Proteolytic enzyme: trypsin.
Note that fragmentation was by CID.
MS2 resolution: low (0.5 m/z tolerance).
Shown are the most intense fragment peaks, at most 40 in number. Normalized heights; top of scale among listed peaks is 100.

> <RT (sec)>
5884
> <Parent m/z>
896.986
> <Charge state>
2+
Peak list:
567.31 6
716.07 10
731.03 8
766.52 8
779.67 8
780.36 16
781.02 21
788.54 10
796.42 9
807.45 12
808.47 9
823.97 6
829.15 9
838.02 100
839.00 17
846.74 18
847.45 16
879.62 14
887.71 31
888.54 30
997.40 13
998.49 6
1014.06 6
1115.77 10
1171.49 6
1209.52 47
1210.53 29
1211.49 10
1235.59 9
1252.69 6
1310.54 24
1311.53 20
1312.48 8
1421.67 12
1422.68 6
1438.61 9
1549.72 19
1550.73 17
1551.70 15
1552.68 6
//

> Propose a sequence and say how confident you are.
KILQTPDYYLWQPK
Probability correct: 99%
Also possible: none

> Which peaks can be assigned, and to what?
y7 = 997.40, y9 = 1209.52, y10 = 1310.54, y11 = 1438.61, y12 = 1551.70, b7 = 796.42, b10 = 1235.59, b11 = 1421.67, b12 = 1549.72, b5-NH3 = 567.31, precursor-H2O++ = 887.71, y7 isotope = 998.49, y9 isotope = 1210.53, y10 isotope = 1311.53, b11 isotope = 1422.68, b12 isotope = 1550.73, y12 isotope = 1552.68

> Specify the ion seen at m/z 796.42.
At m/z 796.42 the ion is b7, which denotes the first 7 residues (KILQTPD), charge 1+.

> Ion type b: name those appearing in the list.
b7, b10, b11 and b12.

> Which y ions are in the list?
y7, y9, y10, y11 and y12.